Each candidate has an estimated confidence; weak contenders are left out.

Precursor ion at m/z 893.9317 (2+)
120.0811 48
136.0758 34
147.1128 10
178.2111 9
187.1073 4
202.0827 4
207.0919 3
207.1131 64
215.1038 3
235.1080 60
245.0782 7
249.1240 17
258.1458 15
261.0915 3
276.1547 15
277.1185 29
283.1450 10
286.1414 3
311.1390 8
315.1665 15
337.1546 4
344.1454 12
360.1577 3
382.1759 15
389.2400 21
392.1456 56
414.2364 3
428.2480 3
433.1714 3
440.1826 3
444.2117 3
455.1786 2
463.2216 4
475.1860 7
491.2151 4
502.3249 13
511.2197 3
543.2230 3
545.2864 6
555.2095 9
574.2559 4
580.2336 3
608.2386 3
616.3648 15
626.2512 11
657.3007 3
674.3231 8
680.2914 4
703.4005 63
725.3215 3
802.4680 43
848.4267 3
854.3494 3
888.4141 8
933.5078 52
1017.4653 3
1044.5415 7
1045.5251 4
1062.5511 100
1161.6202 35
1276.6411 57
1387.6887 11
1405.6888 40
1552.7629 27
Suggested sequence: AYFEDVEMVSNLLEK 99%
PTMs: none
Elemental formula: C80H123N17O27S
Calculated monoisotopic mass: 1785.8495 Da
Intensity explained: 93%
Backbone bonds with an ion: 13 of 14
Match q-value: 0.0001
Order not shown by the fragments: A1-Y2
Interpreted peaks: 147.1128 -> y1+, 276.1547 -> y2+, 389.2400 -> y3+, 502.3249 -> y4+, 616.3648 -> y5+, 703.4005 -> y6+, 802.4680 -> y7+, 933.5078 -> y8+, 1062.5511 -> y9+, 1161.6202 -> y10+, 1276.6411 -> y11+, 1405.6888 -> y12+, 1552.7629 -> y13+, 235.1080 -> b2+, 382.1759 -> b3+, 511.2197 -> b4+, 626.2512 -> b5+, 725.3215 -> b6+, 854.3494 -> b7+, 258.1458 -> y2-H2O+, 1044.5415 -> y9-H2O+, 1045.5251 -> y9-NH3+, 1387.6887 -> y12-H2O+, 608.2386 -> b5-H2O+, 207.1131 -> a2+, 187.1073 -> int. VS, 202.0827 -> int. SN, 215.1038 -> int. DV, 245.0782 -> int. ED, 249.1240 -> int. FE-CO, 261.0915 -> int. EM, 277.1185 -> int. FE, 283.1450 -> int. YF-CO, 311.1390 -> int. YF, 315.1665 -> int. SNL, 344.1454 -> int. EDV, 360.1577 -> int. VEM, 392.1456 -> int. FED, 414.2364 -> int. VSNL, 428.2480 -> int. SNLL, 440.1826 -> int. YFE, 475.1860 -> int. DVEM, 491.2151 -> int. FEDV, 555.2095 -> int. YFED, 120.0811 -> Imm-F, 136.0758 -> Imm-Y

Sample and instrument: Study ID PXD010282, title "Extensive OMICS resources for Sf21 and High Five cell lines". Organisms in this study: Spodoptera frugiperda and Trichoplusia ni. Sample details: strain: High Five; material: cells; extract: tryptic peptides, high pH reversed-phase prefractionated; method: MaxQuant Andromeda peak list, HCD FTMS. The digest was prepared with trypsin. Peaks come from MaxQuant's processed lists, in which most multiply charged fragments are given as 1+.